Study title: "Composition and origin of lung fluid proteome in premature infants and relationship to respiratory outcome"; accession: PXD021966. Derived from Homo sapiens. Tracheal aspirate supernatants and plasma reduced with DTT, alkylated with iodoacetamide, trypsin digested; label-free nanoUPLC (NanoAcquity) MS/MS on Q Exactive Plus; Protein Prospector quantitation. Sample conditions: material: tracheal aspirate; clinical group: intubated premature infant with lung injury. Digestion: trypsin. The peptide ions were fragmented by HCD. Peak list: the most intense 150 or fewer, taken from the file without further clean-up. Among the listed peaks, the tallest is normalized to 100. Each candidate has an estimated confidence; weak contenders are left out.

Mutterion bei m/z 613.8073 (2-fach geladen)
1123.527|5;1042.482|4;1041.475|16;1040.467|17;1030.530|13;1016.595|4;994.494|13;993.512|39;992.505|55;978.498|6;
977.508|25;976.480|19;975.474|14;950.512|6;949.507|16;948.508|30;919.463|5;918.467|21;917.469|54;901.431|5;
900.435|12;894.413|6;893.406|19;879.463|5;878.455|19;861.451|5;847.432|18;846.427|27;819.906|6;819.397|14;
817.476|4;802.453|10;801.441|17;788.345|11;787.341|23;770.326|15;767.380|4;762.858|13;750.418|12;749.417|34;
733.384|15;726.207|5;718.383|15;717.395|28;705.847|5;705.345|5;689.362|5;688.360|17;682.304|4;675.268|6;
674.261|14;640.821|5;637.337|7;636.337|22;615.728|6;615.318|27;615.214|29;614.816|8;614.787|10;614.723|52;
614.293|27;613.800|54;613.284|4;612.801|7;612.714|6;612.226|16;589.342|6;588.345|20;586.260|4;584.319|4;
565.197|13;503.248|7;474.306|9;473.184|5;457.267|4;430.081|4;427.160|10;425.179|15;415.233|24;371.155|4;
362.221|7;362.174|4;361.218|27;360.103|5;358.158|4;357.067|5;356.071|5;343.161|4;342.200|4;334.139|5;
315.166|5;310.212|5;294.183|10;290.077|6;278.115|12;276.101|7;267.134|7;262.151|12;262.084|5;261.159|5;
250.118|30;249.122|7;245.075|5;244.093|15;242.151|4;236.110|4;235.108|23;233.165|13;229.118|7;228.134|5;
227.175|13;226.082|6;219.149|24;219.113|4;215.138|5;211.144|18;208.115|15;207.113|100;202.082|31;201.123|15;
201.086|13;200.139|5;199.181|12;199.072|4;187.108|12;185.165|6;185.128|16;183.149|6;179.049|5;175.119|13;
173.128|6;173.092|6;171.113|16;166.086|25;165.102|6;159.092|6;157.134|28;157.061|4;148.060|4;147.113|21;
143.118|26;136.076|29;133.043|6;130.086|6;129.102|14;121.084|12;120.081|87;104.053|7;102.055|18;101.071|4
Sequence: SFNELNDLFK
Certainty: high
PTMs: none
Monoisotopic mass: 1225.5979 Da
Mass error: +1.7 ppm
Bond coverage: 6 of 9
From protein: Plastin-2 (LCP1, P13796)
Residues: 30-39
Taxon: Homo sapiens
Precursor neutral mass: 1225.600 Da
Residues whose order the peaks leave open: S1-F2, N6-L8
Annotation: a2 at 207.113, F immonium at 120.081, y8 at 992.505, y8+i at 993.512, y6 at 749.417, b2 at 235.108, y5 at 636.337, y1 at 147.113, y7 at 878.455, E immonium at 102.055, a2+i at 208.115, y8-17 at 975.474, y1-18 at 129.102, y6+i at 750.418, F immonium+i at 121.084, y2 at 294.183, y5+i at 637.337, y1-17 at 130.086, y7+i at 879.463, b2+i at 236.110, int. LND at 343.161